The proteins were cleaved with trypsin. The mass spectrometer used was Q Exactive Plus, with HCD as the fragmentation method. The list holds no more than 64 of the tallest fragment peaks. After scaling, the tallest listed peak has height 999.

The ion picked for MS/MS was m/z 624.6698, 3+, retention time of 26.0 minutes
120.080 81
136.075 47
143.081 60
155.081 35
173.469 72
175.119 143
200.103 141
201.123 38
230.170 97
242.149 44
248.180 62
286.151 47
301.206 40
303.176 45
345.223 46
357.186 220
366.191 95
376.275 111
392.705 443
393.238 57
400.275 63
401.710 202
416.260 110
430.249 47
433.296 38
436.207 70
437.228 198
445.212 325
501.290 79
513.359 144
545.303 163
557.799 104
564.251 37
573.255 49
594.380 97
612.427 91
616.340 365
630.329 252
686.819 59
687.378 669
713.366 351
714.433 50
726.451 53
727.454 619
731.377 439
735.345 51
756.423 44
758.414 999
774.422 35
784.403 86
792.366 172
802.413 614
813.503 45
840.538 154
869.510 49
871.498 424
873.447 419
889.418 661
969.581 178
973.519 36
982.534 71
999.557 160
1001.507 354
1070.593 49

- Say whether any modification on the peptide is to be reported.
  Yes, a TMT 6/10/11-plex tag on the N-terminus.

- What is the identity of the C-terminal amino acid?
  Residue: arginine (R).

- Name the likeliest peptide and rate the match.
  - (+229.16)-AEAETAAQLAAAELQR, near certain, 99%

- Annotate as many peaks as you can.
  - 143.081: internal-AA
- 175.119: y(1)
- 200.103: internal-AQ
- 230.170: tag ion
- 242.149: internal-QL
- 286.151: y(2)-17
- 301.206: b(1)
- 303.176: y(2)
- 416.260: y(3)
- 430.249: b(2)
- 501.290: b(3)
- 545.303: y(4)
- 616.340: y(5)
- 630.329: b(4)
- 687.378: y(6)
- 713.366: b(5)-18
- 731.377: b(5)
- 758.414: y(7)
- 774.422: a(6)
- 784.403: b(6)-18
- 802.413: b(6)
- 871.498: y(8)
- 873.447: b(7)
- 973.519: a(8)
- 982.534: y(9)-17
- 999.557: y(9)
- 1001.507: b(8)
- 1070.593: y(10)